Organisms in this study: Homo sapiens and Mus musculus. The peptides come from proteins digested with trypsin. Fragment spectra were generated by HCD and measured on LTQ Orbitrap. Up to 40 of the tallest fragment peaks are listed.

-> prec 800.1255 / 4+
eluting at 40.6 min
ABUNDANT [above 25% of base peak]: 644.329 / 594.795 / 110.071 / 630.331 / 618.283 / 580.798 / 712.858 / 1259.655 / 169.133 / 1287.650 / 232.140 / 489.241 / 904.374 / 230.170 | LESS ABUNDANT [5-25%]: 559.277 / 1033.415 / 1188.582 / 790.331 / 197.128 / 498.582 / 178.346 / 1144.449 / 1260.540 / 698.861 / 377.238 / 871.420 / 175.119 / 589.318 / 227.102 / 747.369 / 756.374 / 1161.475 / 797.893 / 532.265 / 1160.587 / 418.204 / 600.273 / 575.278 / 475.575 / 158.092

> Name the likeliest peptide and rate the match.
- (+229.16)-FPDREENAVHSTEPVVQENGDEAGEGR, probability 0.99

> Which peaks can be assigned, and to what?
[(175.119, "y1"), (232.140, "y2"), (418.204, "y4"), (489.241, "y5"), (618.283, "y6"), (790.331, "y8"), (904.374, "y9"), (1033.415, "y10"), (1161.475, "y11"), (1260.540, "y12"), (377.238, "b1"), (589.318, "b3"), (559.277, "b7 2+"), (1188.582, "b8"), (594.795, "b8 2+"), (1287.650, "b9"), (644.329, "b9 2+"), (712.858, "b10 2+"), (475.575, "b10 3+"), (756.374, "b11 2+"), (871.420, "b13 2+"), (158.092, "y1-NH3"), (600.273, "y6-H2O"), (1144.449, "y11-NH3"), (747.369, "b11-H2O 2+"), (797.893, "b12-H2O 2+"), (1160.587, "a8"), (1259.655, "a9"), (169.133, "internal-PV-CO"), (197.128, "internal-PV"), (227.102, "internal-EP"), (110.071, "imm(H)"), (230.170, "cleaved tag")]